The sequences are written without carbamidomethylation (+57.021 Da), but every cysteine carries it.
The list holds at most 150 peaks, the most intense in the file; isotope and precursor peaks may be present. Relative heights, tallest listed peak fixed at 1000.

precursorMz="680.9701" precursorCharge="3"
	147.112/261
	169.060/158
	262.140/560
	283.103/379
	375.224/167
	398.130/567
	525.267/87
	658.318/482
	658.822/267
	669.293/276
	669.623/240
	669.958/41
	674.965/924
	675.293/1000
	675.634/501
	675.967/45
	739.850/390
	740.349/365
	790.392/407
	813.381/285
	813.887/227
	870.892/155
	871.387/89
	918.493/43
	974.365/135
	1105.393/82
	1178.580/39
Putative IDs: {"EGNDFYHEMKDSNVLDK": "confident, 99%"}
Mods: none
Elemental formula: C87H129N23O32S
Error: -0.5 ppm
Bond coverage: 11 of 16
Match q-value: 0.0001
Organism: Pseudomonas putida
Stretches of unproven order: E1-N3, D11-V14
Fragment ions:
parent-H2O+++ iso1	675.293
parent-H2O+++	674.965
b4-H2O	398.130
y2	262.140
y11++	658.318
y7	790.392
y12++	739.850
b3-H2O	283.103
y12++ iso1	740.349
y13++	813.381
y11++ iso1	658.822
y1	147.112
y13++ iso1	813.887
y3	375.224
b2-H2O	169.060
y14++	870.892
b8-H2O	974.365
y14++ iso1	871.387
y9++	525.267
b9-H2O	1105.393
y8	918.493
y10	1178.580

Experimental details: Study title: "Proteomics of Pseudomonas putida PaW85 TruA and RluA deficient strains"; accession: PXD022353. Sample origin: Pseudomonas putida KT2440. Experimental condition: strain: PaW85 (KT2440 isogenic); material: whole cells; genotype: truA deletion; medium: M9 glucose + casamino acids; time: mid-log phase. The peptides result from digestion with trypsin. Note that the instrument was LTQ Orbitrap XL.